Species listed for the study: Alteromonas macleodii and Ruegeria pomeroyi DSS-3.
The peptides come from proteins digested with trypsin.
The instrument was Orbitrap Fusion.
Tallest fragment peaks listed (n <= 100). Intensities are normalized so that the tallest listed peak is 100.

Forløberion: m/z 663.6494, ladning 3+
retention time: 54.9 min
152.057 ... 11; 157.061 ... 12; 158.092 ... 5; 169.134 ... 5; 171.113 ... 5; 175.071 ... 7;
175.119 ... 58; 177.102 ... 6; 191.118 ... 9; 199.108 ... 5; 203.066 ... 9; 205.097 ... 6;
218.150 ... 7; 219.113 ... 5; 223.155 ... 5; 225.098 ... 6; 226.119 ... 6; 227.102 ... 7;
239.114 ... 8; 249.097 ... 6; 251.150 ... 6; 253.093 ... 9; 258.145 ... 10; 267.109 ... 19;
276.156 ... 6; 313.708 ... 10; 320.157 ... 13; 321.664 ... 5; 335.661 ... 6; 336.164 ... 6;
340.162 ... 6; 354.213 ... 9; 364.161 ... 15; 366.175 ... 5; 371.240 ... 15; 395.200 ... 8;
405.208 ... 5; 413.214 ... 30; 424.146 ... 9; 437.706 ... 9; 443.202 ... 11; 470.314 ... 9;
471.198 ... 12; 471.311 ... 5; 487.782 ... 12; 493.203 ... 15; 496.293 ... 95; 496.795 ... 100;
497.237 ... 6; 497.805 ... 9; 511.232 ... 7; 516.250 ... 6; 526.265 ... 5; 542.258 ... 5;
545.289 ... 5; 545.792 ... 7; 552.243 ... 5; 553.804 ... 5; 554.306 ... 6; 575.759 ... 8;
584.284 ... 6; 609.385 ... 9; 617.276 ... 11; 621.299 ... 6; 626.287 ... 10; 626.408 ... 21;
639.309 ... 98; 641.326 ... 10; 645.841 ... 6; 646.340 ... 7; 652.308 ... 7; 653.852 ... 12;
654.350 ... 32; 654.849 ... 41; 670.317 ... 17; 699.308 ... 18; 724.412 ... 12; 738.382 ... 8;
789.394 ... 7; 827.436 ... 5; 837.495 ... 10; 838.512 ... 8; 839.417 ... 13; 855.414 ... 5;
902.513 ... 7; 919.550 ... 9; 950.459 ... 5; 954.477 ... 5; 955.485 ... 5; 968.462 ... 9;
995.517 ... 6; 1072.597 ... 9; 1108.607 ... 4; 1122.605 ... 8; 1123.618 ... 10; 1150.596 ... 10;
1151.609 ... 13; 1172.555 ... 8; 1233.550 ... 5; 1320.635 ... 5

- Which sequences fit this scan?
  SDKTTHFGFETVPEHEK (confidence 0.99)

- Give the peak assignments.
  639.309: y5 | 413.214: y3 | 670.317: b6 | 493.203: internal PEHE | 364.161: internal PEH | 839.417: y7 | 320.157: y5++ | 617.276: b11-H2O++ | 443.202: internal THFG | 626.287: b11++ | 258.145: y2-H2O | 437.706: b8++ | 203.066: b2 | 968.462: y8 | 738.382: y6 | 1172.555: y10 | 395.200: y3-H2O | 575.759: b10++ | 175.071: a2 | 652.308: b6-H2O | 511.232: b9++ | 340.162: internal TTH | 621.299: y5-H2O | 276.156: y2 | 335.661: b6++ | 950.459: y8-H2O | 542.258: y4 | 1233.550: b11-H2O
Likely interfering peptide: FADHLDRVPVR [z=2] - 175.119: y1 | 219.113: b2 | 371.240: y3 | 471.198: b4 | 584.284: b5 | 626.408: y5 | 699.308: b6 | 855.414: b7 | 954.477: b8 | 1150.596: b10